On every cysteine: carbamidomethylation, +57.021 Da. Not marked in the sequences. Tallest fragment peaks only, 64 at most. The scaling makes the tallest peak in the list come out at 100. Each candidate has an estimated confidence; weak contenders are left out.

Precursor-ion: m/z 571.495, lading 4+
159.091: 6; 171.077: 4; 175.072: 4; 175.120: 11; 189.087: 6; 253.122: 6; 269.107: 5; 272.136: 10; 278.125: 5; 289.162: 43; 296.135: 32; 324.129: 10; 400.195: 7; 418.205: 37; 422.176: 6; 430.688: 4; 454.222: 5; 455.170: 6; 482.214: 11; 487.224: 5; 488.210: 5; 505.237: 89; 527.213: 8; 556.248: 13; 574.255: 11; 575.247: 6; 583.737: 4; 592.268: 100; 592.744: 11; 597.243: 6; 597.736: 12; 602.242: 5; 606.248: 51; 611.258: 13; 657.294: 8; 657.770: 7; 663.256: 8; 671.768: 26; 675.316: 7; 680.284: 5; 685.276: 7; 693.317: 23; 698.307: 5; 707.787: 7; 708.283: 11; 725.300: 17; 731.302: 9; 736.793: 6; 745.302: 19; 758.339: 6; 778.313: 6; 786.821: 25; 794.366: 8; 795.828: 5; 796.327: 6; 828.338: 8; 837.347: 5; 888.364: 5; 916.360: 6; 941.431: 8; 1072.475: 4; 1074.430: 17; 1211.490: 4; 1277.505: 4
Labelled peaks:
m/z 175.120: y1
m/z 289.162: y2
m/z 418.205: y3
m/z 505.237: y4
m/z 253.122: y4++
m/z 592.268: y5
m/z 693.317: y6
m/z 794.366: y7
m/z 941.431: y8
m/z 1072.475: y9
m/z 698.307: y12++
m/z 296.135: b3
m/z 482.214: b4
m/z 611.258: b5
m/z 725.300: b6
m/z 888.364: b7
m/z 1074.430: b9
m/z 1211.490: b10
m/z 606.248: b10++
m/z 671.768: b11++
m/z 745.302: b12++
m/z 795.828: b13++
m/z 272.136: y2-NH3
m/z 400.195: y3-H2O
m/z 487.224: y4-H2O
m/z 488.210: y4-NH3
m/z 574.255: y5-H2O
m/z 575.247: y5-NH3
m/z 828.338: y14-NH3++
m/z 278.125: b3-H2O
m/z 597.243: b10-H2O++
m/z 597.736: b10-NH3++
m/z 736.793: b12-NH3++
m/z 786.821: b13-H2O++
m/z 837.347: b14-H2O++
m/z 454.222: a4
m/z 171.077: internal-TS-H2O
m/z 175.072: internal-SS
m/z 189.087: internal-TS
m/z 269.107: internal-HM
m/z 324.129: internal-GEH
m/z 455.170: internal-GEHM
m/z 159.091: imm W
m/z 796.327: b13++ 13C
Interpretation: TGHWENYGEHMFTTSSENR - confident, 99%
Monoisotopic mass: 2281.9447 Da | Bonds covered: 15 of 18 | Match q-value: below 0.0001 | Protein's organism: Photorhabdus laumondii | Measured neutral mass: 2281.951 Da

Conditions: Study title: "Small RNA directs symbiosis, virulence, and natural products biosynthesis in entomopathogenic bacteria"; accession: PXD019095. The origin of the sample is Photorhabdus laumondii. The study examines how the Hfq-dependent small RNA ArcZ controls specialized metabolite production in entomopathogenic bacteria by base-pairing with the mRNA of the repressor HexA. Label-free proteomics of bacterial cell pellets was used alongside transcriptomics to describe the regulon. Protein cleavage by trypsin. Instrument for these spectra: Q Exactive.